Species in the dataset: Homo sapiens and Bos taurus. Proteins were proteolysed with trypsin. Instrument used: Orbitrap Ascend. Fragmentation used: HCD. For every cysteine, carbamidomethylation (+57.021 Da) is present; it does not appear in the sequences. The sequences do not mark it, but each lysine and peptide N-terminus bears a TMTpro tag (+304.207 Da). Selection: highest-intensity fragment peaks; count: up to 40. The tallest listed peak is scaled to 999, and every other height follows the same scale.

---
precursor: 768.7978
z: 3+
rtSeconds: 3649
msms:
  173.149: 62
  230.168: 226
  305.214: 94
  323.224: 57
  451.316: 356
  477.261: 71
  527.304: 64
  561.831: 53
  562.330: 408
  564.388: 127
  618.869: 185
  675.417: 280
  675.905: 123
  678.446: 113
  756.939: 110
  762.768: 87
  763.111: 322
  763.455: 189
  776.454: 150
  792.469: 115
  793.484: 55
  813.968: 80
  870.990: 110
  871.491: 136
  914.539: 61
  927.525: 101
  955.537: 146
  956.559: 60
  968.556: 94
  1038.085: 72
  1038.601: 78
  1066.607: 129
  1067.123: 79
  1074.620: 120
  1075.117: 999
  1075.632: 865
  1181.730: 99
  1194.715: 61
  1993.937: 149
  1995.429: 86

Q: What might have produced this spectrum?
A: GDKVDILYNNIK
Estimated probability: 0.90

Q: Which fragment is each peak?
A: [(451.316, "y(1)"), (678.446, "y(3)"), (955.537, "y(5)"), (1181.730, "y(7)"), (477.261, "b(2)"), (562.330, "b(5)++"), (618.869, "b(6)++"), (675.417, "b(7)++"), (756.939, "b(8)++"), (813.968, "b(9)++"), (870.990, "b(10)++"), (927.525, "b(11)++"), (763.111, "precursor-NH3+++"), (305.214, "whole tag"), (871.491, "b(10)++ 13C")]

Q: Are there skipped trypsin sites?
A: The peptide has 1, after K3.

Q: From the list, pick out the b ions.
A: b2, b5, b6, b7, b8, b9, b10 and b11.